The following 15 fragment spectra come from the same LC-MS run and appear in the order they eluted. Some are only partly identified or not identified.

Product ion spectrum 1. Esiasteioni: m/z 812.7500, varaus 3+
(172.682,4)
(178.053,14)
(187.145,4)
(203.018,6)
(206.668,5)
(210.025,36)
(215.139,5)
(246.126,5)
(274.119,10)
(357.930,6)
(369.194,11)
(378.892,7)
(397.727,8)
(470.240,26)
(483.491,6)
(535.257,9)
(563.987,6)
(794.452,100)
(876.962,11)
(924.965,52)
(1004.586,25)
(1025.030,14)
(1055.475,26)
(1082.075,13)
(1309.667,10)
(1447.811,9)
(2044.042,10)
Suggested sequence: unknown

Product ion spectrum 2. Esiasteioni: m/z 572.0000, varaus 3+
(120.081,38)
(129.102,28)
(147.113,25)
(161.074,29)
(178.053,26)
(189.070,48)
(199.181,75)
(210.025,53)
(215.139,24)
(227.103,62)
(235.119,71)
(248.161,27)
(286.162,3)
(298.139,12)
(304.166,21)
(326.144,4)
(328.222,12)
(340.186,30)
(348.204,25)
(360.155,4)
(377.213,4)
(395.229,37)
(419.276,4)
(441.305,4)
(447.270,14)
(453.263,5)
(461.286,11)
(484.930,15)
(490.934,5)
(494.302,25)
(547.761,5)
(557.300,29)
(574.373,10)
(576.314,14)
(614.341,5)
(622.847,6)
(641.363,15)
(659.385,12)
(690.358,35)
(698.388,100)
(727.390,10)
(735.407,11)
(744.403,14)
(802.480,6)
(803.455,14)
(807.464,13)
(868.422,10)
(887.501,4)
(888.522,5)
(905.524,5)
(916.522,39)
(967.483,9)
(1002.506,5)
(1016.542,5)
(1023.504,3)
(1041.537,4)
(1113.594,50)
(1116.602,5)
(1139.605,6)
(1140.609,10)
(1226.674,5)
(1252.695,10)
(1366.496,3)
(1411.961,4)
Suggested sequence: no confident match
Seems to contain ions of: GMAPELPEDLYHLVK [z=3] - 147.11: y1, 189.07: b2, 659.39: y5, 887.50: y7, 1016.54: y8, 1113.59: y9, 1226.67: y10

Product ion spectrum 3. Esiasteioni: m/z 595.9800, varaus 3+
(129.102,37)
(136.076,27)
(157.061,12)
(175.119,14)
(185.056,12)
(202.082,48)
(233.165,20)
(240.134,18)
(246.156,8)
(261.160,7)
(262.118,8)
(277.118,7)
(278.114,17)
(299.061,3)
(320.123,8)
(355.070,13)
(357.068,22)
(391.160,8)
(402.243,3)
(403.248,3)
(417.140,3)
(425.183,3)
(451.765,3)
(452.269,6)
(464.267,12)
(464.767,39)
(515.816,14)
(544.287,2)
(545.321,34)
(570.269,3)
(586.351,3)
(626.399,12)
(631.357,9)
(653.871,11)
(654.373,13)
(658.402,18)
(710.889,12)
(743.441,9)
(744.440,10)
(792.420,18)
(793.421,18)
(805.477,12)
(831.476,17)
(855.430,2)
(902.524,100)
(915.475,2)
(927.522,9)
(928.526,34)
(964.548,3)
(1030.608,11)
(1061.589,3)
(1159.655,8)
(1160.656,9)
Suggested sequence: none found

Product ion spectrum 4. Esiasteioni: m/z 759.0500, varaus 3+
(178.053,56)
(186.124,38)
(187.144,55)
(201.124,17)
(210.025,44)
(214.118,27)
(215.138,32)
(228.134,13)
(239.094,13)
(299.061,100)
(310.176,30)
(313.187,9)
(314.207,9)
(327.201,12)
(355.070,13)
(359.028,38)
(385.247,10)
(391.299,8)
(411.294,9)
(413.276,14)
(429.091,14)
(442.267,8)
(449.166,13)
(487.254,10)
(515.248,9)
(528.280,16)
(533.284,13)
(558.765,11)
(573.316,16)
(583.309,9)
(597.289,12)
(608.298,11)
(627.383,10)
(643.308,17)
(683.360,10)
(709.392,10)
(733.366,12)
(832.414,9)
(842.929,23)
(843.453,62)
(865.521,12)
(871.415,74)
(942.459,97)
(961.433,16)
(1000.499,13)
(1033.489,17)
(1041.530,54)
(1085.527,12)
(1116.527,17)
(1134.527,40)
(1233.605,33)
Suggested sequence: GAEGSLGGKFETVVALDDFAYK isolated at M+1
Chance of being right: 0.90
Competing matches: none found
Marked peaks: 310.18: y2, 528.28: y4, 643.31: y5, 871.42: y7, 942.46: y8, 1041.53: y9, 515.25: b6, 1033.49: b11, 1134.53: b12, 1233.61: b13, 842.93: y15-18^2, 1000.50: y19-17^2, 1116.53: b12-18, 558.77: b12-18^2, 608.30: b13-18^2, 228.13: internal LGG, 449.17: internal DDFA

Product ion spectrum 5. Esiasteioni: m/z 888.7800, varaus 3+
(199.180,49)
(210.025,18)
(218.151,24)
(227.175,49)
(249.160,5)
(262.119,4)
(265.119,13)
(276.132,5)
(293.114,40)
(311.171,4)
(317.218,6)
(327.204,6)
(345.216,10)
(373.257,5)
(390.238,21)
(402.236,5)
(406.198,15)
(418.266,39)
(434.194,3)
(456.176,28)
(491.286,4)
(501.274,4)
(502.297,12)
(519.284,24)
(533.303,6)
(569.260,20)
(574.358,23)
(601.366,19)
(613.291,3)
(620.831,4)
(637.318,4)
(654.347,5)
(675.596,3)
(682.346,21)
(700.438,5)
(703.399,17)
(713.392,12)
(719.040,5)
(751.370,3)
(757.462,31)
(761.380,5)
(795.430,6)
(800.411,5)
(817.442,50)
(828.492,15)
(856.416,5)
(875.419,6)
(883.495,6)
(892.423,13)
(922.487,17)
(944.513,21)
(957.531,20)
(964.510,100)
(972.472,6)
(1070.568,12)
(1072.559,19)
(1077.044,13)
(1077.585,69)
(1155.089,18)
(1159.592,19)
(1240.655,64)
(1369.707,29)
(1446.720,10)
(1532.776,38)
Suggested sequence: INVAYEAMIGGVGETSDEAGVVEVVR
Chance of being right: 0.99
Competing matches: none found
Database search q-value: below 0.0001
Marked peaks: 373.26: y3, 502.30: y4, 601.37: y5, 700.44: y6, 757.46: y7, 828.49: y8, 957.53: y9, 1072.56: y10, 1159.59: y11, 1446.72: y14, 327.20: b3, 761.38: b7, 892.42: b8

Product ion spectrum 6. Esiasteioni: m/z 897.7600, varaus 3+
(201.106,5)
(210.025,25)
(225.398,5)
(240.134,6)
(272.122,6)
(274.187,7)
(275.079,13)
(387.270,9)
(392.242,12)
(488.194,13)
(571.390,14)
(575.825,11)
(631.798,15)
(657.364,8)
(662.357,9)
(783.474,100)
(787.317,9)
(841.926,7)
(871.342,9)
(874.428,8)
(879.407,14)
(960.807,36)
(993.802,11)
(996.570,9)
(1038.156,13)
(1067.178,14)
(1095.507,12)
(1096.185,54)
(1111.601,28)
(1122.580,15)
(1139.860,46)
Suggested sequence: unassigned

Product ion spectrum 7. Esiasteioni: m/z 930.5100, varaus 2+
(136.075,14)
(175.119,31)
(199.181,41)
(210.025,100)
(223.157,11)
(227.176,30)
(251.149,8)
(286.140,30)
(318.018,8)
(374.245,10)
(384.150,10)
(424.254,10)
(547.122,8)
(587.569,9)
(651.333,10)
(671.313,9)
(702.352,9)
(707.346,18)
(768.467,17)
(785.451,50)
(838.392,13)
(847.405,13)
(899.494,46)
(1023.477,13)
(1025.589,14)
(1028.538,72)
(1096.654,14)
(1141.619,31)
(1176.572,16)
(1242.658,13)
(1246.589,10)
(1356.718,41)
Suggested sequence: no reliable match

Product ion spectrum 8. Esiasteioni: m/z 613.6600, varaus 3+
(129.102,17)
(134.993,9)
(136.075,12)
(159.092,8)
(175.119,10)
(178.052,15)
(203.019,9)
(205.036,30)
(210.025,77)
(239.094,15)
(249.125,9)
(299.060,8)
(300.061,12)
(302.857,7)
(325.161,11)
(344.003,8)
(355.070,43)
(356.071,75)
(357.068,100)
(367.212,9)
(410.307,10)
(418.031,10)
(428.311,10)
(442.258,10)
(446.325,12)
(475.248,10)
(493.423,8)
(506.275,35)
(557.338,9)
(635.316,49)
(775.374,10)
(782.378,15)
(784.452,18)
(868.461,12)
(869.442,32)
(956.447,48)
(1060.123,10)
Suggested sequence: LNKLESVVSSFESIMR
Chance of being right: 0.90
Competing matches: none found
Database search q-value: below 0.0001
Marked peaks: 175.12: y1, 506.28: y4, 635.32: y5, 782.38: y6, 956.45: y8, 784.45: b7, 442.26: b8^2

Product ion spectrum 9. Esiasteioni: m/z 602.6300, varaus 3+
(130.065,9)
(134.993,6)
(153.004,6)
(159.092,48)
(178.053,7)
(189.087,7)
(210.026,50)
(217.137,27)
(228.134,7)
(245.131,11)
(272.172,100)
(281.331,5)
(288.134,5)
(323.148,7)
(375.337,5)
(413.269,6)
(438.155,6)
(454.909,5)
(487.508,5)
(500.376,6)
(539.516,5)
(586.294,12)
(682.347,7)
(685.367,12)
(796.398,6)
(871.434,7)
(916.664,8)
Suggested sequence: unidentified

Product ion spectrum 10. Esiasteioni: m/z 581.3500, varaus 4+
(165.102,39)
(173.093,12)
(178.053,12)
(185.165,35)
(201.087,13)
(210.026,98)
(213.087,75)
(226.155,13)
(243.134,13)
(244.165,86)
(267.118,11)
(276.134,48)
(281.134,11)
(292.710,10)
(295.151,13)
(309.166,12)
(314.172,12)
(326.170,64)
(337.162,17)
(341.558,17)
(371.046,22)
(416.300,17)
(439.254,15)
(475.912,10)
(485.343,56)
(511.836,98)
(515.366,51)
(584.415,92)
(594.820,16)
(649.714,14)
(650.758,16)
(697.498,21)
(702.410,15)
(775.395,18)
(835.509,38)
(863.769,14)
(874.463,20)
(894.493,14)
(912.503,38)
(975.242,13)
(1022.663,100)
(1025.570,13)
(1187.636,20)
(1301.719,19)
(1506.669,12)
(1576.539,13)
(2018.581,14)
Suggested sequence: FQLEKEVIEAIPDLLVIKPK
Chance of being right: 0.90
Competing matches: none found
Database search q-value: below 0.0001
Marked peaks: 244.17: y2, 485.34: y4, 584.42: y5, 292.71: y5^2, 697.50: y6, 1022.66: y9, 511.84: y9^2, 341.56: y9^3, 276.13: b2, 775.40: b6, 874.46: b7, 1187.64: b10, 226.16: y2-18, 173.09: internal EA-28, 201.09: internal EA, 213.09: internal PD, 243.13: internal LE, 314.17: internal IEA, 326.17: internal IPD, 439.25: internal IPDL

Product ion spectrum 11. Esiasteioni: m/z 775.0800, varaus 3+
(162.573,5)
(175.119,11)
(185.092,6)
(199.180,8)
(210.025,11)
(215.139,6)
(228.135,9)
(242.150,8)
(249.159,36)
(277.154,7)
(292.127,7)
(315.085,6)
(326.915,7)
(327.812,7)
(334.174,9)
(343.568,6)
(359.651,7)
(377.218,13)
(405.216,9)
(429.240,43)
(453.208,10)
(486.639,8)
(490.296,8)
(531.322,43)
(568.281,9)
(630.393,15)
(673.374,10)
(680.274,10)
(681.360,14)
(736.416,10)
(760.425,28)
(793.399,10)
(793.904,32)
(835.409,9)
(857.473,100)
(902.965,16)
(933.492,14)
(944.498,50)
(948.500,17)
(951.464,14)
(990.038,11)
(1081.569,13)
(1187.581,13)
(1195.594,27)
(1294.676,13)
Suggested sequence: YLGAYLLATLGGNASPSAQDVLK isolated at M+1
Chance of being right: 0.90
Competing matches: none found
Marked peaks: 760.43: y7, 857.47: y8, 429.24: y8^2, 944.50: y9, 277.15: b2, 334.17: b3, 405.22: b4, 568.28: b5, 681.36: b6, 948.50: b9-18, 249.16: a2, 377.22: a4, 185.09: internal SP, 215.14: internal TL, 228.14: internal LGG, 242.15: internal LGA, 292.13: internal GAY

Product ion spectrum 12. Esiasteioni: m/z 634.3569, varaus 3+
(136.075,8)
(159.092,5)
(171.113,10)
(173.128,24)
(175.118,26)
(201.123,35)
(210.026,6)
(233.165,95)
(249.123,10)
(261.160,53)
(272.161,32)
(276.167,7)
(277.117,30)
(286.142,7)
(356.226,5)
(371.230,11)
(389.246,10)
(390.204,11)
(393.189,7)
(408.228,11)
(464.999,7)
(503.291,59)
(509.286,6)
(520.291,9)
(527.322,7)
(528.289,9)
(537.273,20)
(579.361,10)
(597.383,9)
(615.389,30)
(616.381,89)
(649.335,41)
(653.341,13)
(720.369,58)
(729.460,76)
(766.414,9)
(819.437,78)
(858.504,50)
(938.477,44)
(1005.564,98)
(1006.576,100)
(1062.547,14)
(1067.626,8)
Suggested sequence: TVAVVGVGGVGSVVAEMLTR
Chance of being right: 0.99
Competing matches: none found
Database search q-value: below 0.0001
Marked peaks: 175.12: y1, 276.17: y2, 389.25: y3, 520.29: y4, 649.34: y5, 720.37: y6, 819.44: y7, 1062.55: y10, 201.12: b2, 272.16: b3, 371.23: b4, 527.32: b6, 173.13: a2

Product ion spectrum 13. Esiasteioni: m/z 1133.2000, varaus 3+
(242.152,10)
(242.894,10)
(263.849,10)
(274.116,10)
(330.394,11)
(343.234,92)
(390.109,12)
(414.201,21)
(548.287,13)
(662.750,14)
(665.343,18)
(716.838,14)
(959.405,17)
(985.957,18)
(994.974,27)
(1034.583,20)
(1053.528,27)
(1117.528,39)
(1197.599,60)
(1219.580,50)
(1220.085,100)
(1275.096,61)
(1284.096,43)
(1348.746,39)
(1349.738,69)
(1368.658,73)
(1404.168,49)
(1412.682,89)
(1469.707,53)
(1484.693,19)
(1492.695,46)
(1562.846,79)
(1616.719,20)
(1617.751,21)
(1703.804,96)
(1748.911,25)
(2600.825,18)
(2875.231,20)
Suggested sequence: not identified

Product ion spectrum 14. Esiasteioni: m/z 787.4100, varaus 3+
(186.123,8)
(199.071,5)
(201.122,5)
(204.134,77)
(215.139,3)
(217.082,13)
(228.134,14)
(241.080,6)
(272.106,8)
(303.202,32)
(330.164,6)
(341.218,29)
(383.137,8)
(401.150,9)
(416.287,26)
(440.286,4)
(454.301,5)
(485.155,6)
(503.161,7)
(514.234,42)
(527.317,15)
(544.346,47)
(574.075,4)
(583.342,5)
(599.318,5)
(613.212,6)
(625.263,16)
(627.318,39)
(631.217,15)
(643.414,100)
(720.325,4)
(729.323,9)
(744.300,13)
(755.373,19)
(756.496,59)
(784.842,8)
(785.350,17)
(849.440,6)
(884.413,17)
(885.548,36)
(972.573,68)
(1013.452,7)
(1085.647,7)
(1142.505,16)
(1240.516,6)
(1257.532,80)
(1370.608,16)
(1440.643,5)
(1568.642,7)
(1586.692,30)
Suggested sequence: no confident match

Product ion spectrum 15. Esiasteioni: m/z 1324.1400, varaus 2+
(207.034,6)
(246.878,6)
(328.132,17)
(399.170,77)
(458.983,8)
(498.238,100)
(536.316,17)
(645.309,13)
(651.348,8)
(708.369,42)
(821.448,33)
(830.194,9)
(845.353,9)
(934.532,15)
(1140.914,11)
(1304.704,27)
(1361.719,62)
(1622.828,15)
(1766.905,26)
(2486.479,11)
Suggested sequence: unassigned
Seems to contain ions of: C[Carbamidomethyl]ALAVFSMGSGGFGPSWILGDTFIR [z=2] - 536.32: y4, 651.35: y5, 708.37: y6, 821.45: y7, 934.53: y8, 1304.70: y11, 1361.72: y12, 1622.83: y15

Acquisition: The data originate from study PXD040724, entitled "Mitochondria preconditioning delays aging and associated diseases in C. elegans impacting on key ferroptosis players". Material from Caenorhabditis elegans was analysed. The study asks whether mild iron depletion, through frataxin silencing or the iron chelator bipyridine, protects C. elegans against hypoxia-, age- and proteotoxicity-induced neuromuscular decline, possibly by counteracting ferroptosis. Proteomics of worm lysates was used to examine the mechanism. Conditions of this sample: material: whole worms; extract: tryptic digest of worm lysate. Cleavage enzyme: trypsin. Instrument = Q Exactive.